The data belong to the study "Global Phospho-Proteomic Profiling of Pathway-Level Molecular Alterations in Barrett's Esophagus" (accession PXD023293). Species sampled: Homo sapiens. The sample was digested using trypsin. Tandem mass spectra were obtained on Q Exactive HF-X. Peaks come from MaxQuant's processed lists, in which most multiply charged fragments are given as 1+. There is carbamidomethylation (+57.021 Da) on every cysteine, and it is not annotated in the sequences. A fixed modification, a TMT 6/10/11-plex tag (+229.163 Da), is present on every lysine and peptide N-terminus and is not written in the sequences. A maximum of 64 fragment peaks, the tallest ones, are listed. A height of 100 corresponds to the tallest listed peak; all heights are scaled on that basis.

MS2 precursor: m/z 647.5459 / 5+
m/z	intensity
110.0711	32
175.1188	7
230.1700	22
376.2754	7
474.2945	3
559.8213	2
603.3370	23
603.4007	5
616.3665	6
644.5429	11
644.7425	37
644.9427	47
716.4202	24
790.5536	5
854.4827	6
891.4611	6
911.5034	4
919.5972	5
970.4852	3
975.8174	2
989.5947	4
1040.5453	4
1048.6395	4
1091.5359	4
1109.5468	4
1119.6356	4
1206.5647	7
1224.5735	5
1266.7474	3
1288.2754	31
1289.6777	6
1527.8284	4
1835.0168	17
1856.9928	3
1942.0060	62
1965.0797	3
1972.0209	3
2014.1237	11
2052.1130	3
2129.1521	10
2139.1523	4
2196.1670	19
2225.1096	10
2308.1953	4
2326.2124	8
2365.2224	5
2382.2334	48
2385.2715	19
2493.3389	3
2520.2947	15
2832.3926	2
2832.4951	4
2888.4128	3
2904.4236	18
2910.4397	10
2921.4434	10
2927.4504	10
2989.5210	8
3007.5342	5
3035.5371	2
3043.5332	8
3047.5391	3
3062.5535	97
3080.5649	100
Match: LMELHGEGSSSGKATGDETGAKVER [90%]
Modifications: only the fixed ones; Chemical formula: C127[13C]12H232N35[15N]3O47S; Calculated mass: 3232.6966 Da; Share of listed intensity explained: 14%; Bonds covered: 6 of 24; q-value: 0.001; Measured neutral mass: 3232.693 Da; Order taken from the database: L1-M2, H5-D17, T19-E24
Peaks accounted for: immonium H = 110.0711, y1 = 175.1188, whole tag = 230.1700, b2 = 474.2945, y8^2+ = 559.8213, b3 = 603.3370, b4 = 716.4202, y7 = 989.5947